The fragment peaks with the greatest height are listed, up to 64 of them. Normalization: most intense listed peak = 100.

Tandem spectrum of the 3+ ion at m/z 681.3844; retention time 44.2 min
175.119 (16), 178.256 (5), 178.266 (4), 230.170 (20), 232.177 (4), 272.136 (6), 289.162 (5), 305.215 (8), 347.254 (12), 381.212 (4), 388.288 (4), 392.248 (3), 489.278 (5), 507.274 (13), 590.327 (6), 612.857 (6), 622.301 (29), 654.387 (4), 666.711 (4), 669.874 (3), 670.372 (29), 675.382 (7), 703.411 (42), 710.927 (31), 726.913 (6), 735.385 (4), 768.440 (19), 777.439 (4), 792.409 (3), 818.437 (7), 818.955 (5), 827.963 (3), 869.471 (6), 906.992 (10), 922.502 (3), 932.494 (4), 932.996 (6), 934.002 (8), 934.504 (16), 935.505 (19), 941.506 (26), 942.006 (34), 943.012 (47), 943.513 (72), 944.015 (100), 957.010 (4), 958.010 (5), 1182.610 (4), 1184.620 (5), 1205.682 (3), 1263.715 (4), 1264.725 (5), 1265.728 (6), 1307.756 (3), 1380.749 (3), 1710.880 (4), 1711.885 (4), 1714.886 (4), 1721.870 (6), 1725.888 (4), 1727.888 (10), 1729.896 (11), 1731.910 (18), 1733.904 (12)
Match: (tmtpro)-SDDLGK(tmtpro)DLTTVNR
Probability correct: 99%
Monoisotopic mass: 2041.1301 Da; Precursor error: +0.6 ppm; Share of listed intensity explained: 34%; Bonds covered: 12 of 12; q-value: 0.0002; From protein: Spectrin beta chain, erythrocytic (Sptb, P15508)
Peak assignments: 175.119 y1 | 289.162 y2 | 489.278 y4 | 590.327 y5 | 703.411 y6 | 818.437 y7 | 1307.756 y9 | 654.387 y9^2 | 710.927 y10^2 | 768.440 y11^2 | 392.248 b1 | 507.274 b2 | 622.301 b3 | 735.385 b4 | 792.409 b5 | 612.857 b6^2 | 670.372 b7^2 | 726.913 b8^2 | 777.439 b9^2 | 827.963 b10^2 | 272.136 y2-NH3 | 818.955 b10-H2O^2 | 675.382 precursor-H2O^3 | 305.215 whole tag

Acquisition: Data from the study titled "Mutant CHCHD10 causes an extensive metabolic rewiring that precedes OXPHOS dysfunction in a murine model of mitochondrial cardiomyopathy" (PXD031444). The biological source of the sample is Mus musculus. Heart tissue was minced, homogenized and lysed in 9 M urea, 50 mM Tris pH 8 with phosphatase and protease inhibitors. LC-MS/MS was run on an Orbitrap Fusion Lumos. Conditions of this sample: material: heart. Digest: trypsin. Instrument used: Orbitrap Fusion Lumos. Fragmentation used: HCD.